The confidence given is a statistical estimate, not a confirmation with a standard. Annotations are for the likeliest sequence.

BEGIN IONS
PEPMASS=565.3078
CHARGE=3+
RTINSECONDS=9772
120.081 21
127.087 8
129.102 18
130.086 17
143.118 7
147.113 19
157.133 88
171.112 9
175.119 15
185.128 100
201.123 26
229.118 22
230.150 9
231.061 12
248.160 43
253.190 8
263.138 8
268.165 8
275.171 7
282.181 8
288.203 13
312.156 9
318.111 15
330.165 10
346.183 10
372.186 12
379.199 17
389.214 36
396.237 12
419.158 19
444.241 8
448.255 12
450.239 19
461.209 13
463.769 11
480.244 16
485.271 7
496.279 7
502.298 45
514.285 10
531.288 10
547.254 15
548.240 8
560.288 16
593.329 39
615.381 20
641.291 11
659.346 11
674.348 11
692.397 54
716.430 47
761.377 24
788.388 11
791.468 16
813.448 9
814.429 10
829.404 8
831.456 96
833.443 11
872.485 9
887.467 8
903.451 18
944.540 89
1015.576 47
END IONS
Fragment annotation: 127.087 -> a1, 129.102 -> y1-18, 130.086 -> y1-17, 147.113 -> y1, 372.186 -> y7-18^2, 480.244 -> b4, 485.271 -> y4-18, 593.329 -> b5, 674.348 -> y6, 692.397 -> b6, 761.377 -> y7, 791.468 -> b7, 903.451 -> y9
Candidates:
#1 (+57.02)-PPDLIVVAASNGENLK 35%

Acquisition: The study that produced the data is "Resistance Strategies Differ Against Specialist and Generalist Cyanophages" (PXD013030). The sample: organism: Synechococcus; treatment: uninfected. Cleaved with trypsin. Mass spectrometer: Q Exactive. Fragmentation method: HCD.